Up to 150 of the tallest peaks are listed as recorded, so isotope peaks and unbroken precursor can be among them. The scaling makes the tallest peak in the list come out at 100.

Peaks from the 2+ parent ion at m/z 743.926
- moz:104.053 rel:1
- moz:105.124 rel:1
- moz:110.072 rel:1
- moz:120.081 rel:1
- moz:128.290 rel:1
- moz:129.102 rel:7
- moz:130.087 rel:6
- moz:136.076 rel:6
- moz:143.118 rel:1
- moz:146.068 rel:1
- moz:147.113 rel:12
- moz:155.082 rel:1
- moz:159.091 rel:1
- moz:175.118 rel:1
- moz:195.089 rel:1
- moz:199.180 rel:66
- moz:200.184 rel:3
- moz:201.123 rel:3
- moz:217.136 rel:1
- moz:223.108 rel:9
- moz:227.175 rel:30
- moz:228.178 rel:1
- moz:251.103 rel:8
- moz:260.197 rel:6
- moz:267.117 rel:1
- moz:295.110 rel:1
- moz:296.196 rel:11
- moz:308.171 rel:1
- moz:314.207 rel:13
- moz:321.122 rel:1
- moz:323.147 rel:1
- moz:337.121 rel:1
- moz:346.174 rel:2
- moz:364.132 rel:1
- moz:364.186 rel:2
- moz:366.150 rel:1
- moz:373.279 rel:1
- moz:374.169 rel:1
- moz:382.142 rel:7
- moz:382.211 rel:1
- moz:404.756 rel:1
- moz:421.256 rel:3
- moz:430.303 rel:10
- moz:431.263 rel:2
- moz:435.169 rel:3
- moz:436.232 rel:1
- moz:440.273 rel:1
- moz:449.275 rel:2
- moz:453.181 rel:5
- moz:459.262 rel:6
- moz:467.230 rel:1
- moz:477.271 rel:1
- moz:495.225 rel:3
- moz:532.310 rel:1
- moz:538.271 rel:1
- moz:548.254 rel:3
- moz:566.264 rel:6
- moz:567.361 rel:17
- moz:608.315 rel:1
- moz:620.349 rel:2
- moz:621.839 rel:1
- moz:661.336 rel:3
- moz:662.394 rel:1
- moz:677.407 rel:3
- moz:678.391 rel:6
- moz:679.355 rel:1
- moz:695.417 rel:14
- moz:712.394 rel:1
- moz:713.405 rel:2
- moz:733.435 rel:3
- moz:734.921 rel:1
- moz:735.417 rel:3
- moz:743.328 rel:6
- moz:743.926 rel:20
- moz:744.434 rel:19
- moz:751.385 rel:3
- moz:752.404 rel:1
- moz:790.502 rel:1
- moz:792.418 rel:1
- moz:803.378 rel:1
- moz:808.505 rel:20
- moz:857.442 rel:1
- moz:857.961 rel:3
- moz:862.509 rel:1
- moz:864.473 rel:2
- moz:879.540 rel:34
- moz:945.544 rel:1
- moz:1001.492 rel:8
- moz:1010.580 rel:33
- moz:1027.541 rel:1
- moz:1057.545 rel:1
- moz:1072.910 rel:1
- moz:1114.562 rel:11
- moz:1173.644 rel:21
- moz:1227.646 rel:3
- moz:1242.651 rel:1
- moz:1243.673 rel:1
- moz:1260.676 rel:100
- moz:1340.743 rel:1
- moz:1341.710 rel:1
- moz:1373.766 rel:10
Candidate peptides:
- IISYMAIQHGLIK | 0.99
Modifications: none
Formula: C69H115N17O17S
Calculated monoisotopic mass: 1485.8378 Da
Explained intensity: 88%
Backbone bonds with an ion: 12 of 12
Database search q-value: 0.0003
Protein match: Uncharacterized protein (NEMVEDRAFT_v1g248130, A7SYQ0)
Taxon: Nematostella vectensis
Order not shown by the fragments: none
What each peak is: imm M (104.053), imm H (110.072), y1-H2O (129.102), y1-NH3 (130.087), imm Y (136.076), y1 (147.113), internal-HG (195.089), a2 (199.180), a2 isotope (200.184), internal-IS (201.123), internal-SY-CO (223.108), b2 (227.175), b2 isotope (228.178), internal-SY (251.103), y2 (260.197), internal-YM-CO (267.117), internal-YM (295.110), b3-H2O (296.196), internal-HGL (308.171), b3 (314.207), internal-QHG (323.147), internal-ISY-H2O (346.174), internal-SYM-H2O (364.132), internal-ISY (364.186), internal-YMA (366.150), y3 (373.279), internal-SYM (382.142), y7++ (404.756), internal-HGLI (421.256), y4 (430.303), internal-IQHG (436.232), y8++ (440.273), a4 (449.275), internal-SYMA (453.181), b4-H2O (459.262), b4 (477.271), internal-ISYM (495.225), y5 (567.361), b5 (608.315), y11-H2O++ (621.839), b6-H2O (661.336), y6-NH3 (678.391), b6 (679.355), y6 (695.417), p-H2O++ (734.921), p-NH3++ (735.417), p++ (743.926), p++ isotope (744.434), y7 (808.505), y8-NH3 (862.509), y8 (879.540), y9 (1010.580), b9 (1057.545), b10 (1114.562), y10 (1173.644), b11 (1227.646), y11 (1260.676), b12 (1340.743), y12 (1373.766)

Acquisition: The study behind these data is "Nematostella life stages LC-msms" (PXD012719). The sample comes from Nematostella vectensis. Protease: trypsin. The data come from Q Exactive. Fragment m/z values are singly charged equivalents where a charge could be assigned, and as recorded otherwise.